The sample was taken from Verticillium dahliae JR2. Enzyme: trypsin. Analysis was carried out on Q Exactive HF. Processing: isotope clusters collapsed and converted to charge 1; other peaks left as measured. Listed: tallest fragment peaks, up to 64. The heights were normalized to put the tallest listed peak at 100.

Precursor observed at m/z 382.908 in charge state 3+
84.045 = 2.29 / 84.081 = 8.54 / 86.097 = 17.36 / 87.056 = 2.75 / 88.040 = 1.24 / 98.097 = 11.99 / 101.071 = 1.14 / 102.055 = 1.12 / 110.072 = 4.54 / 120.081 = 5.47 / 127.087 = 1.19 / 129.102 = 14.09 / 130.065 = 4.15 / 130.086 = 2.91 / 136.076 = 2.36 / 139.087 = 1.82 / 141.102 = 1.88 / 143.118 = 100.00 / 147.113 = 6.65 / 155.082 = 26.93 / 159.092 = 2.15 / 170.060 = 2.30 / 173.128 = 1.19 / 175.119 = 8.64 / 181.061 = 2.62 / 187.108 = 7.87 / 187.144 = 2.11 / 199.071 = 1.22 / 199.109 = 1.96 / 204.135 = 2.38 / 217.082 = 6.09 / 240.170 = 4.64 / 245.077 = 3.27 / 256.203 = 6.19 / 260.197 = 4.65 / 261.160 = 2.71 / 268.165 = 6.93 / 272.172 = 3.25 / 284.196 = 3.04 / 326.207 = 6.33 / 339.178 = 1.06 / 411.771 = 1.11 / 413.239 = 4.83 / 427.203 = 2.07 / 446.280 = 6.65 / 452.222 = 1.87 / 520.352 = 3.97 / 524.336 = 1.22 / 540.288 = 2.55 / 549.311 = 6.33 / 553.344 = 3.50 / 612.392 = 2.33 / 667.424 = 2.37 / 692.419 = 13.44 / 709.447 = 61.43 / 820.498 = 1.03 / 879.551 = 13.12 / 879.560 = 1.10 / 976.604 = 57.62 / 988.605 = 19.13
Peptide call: [Carbamidomethyl]-LPGIPALRPR
Estimated probability: 0.85
Mods: carbamidomethylation on the N-terminus
Formula: C52H91N17O12
Theoretical neutral mass: 1145.7033 Da
Bond coverage: 7 of 9
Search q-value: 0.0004
Protein match: 60S ribosomal protein L34-B (BJF96_g1896, A0A2J8EGU0)
Position in protein: 52-61
Taxon: Verticillium dahliae
Order not fixed by the main ion series: A6-R8
Fragment annotation:
- imm. L/I, 86.097
- internal PG-28, 127.087
- a1, 143.118
- internal PG, 155.082
- y1, 175.119
- a2, 240.170
- b2, 268.165
- y2, 272.172
- y9^3, 326.207
- y7^2, 411.771
- y4-17, 524.336
- y5, 612.392
- y6-17, 692.419
- y6, 709.447
- y8, 879.551
- y9, 976.604